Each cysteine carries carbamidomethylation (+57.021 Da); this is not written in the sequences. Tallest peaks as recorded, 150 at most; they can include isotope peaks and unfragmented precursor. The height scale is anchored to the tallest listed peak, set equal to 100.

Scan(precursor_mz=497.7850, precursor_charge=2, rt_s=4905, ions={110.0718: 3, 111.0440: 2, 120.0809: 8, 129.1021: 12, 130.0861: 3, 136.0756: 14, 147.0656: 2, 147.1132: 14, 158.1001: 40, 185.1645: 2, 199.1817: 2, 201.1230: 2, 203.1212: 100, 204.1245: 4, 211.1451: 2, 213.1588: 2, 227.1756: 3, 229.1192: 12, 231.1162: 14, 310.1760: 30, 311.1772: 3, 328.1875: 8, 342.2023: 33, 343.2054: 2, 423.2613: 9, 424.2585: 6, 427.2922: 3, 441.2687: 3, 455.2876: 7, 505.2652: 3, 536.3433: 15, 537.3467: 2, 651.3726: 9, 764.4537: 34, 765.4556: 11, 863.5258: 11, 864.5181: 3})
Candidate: MVLDLLYK
Match confidence: 0.99
Modified residues: none
Calculated monoisotopic mass: 993.5569 Da
Precursor mass error: -1.4 ppm
Intensity explained: 84%
Backbone bonds with an ion: 7 of 7
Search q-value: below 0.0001
From protein: Calnexin homolog (LOC101247033, A0A3Q7H039)
Assigned peaks: 147.11 [y1]; 310.18 [y2]; 423.26 [y3]; 536.34 [y4]; 651.37 [y5]; 764.45 [y6]; 863.53 [y7]; 231.12 [b2]; 129.10 [y1-H2O]; 130.09 [y1-NH3]; 203.12 [a2]; 185.16 [VL-CO internal]; 199.18 [LL-CO internal]; 201.12 [LD-CO internal]; 213.16 [VL internal]; 227.18 [LL internal]; 229.12 [LD internal]; 328.19 [VLD internal]; 342.20 [LDL internal]; 441.27 [VLDL internal]; 455.29 [LDLL internal]; 505.27 [DLLY internal]; 136.08 [immonium Y]; 204.12 [a2 iso1]; 311.18 [y2 iso1]; 343.21 [LDL internal iso1]; 537.35 [y4 iso1]; 765.46 [y6 iso1]

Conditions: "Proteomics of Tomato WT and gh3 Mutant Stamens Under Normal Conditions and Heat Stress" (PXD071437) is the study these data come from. Origin (species): Solanum lycopersicum. Recorded for this sample: strain: Micro-Tom; material: stamens from 10 mm floral buds. Digestion protease: trypsin. What were the spectra measured on? Q Exactive.